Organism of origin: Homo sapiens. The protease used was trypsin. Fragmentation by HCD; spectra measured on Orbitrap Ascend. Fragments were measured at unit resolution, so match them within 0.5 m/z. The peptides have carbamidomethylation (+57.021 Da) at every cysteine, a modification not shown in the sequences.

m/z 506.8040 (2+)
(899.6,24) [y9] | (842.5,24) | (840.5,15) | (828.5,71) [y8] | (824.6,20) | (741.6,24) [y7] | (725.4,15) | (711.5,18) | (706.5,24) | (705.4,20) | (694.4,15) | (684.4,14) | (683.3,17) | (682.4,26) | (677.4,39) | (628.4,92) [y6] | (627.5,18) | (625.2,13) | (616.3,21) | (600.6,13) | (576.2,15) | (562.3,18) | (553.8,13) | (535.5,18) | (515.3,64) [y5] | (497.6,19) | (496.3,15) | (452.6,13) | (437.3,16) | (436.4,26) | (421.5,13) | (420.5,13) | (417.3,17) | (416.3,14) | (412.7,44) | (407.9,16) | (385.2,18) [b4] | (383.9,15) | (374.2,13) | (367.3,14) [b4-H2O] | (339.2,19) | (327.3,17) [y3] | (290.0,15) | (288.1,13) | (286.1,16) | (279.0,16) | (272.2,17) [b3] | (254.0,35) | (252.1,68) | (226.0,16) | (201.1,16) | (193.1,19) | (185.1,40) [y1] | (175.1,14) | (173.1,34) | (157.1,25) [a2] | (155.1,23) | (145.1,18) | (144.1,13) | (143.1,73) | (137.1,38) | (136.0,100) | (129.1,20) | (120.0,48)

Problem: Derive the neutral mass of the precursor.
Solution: Taking the proton mass 1.00728 off the m/z and then multiplying by 2 gives 1011.593 Da.

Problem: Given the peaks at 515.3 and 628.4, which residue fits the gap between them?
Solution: The gap equals 113.1 and corresponds to leucine or isoleucine (L/I), which has a residue mass of 113.1.

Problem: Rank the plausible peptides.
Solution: LASILTSAAR[+10.0083]
How sure: 0.99